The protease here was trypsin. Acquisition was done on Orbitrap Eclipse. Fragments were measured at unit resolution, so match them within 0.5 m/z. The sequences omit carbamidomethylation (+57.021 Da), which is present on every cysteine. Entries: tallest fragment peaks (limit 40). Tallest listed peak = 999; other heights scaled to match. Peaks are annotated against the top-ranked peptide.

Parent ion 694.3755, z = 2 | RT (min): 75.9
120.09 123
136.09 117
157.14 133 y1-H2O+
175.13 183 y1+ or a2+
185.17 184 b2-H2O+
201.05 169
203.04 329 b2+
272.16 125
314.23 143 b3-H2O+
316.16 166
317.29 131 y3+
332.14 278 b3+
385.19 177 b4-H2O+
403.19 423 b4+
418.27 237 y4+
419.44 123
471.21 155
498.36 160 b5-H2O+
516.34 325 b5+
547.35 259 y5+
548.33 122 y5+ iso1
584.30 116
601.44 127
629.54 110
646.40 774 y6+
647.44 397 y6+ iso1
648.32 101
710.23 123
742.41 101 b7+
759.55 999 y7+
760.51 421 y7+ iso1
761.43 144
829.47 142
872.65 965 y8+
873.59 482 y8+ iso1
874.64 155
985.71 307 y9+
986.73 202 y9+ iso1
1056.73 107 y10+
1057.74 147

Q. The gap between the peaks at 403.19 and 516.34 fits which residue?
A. Subtraction gives 113.15, which matches the residue mass of leucine or isoleucine (L/I) (113.08).

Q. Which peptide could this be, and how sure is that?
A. SDEALLLVETAAR
Assignment confidence: 0.99

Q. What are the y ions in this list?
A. y3, y4, y5, y6, y7, y8, y9 and y10.

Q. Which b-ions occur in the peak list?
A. b2, b3, b4, b5 and b7.